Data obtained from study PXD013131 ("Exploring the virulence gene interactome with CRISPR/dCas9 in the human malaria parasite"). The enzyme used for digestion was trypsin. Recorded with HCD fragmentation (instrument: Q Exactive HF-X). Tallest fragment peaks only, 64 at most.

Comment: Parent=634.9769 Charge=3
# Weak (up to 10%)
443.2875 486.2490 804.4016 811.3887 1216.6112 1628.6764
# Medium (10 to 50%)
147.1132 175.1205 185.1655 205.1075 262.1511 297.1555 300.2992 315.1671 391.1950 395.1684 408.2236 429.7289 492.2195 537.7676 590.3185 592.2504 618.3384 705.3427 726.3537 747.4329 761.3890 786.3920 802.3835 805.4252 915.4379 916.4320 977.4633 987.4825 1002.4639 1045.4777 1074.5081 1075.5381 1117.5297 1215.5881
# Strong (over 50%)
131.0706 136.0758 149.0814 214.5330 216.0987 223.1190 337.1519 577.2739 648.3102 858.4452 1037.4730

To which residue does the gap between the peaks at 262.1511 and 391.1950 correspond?
The two peaks differ by 129.0439; this matches glutamate (E), residue mass 129.0426.

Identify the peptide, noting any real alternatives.
SQNTEKVEEPLAWESR
Probability correct: 0.99

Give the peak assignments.
175.12: y1 | 216.10: b2 | 262.15: y2 | 391.20: y3 | 429.73: y7²⁺ | 577.27: y4 | 648.31: y5 | 761.39: y6 | 858.45: y7 | 916.43: b8 | 987.48: y8 | 1045.48: b9 | 1215.59: y10

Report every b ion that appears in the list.
b2, b8 and b9.